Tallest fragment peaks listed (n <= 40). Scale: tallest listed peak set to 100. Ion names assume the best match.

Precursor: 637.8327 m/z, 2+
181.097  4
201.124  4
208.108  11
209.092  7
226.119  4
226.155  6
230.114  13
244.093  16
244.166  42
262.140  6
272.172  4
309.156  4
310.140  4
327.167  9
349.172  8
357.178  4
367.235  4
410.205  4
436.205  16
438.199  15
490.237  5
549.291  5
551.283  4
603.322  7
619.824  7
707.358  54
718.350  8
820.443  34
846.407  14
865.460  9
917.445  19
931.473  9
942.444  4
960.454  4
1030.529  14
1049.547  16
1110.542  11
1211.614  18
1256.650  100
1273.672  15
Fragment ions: y2 262.140 | y3 349.172 | y4 436.205 | y5 549.291 | y7 707.358 | y8 820.443 | y10 1049.547 | b2 226.119 | b3 327.167 | y9-NH3 931.473 | b2-H2O 208.108 | b2-NH3 209.092 | b3-H2O 309.156 | b3-NH3 310.140 | b4-NH3 438.199 | b5-NH3 551.283 | b11-H2O 1110.542
Candidates: {"QPTQITGLSSDK": 0.99}
Modified residues: none; Precursor mass error: -0.4 ppm; Protein match: Transcription elongation factor SPT6 (SPT6, P23615); Taxon: Saccharomyces cerevisiae; Order not fixed by the main ion series: Q1-P2, T6-G7, D11-K12

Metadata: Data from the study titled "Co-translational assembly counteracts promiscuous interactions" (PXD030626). The sample is from Saccharomyces cerevisiae. Recorded for this sample: material: affinity pull-down eluate. Digested with trypsin. Tandem mass spectra were obtained on Orbitrap Fusion Lumos. These are deconvoluted peaks, so an ion of higher charge, the precursor included, can appear at its 1+ m/z.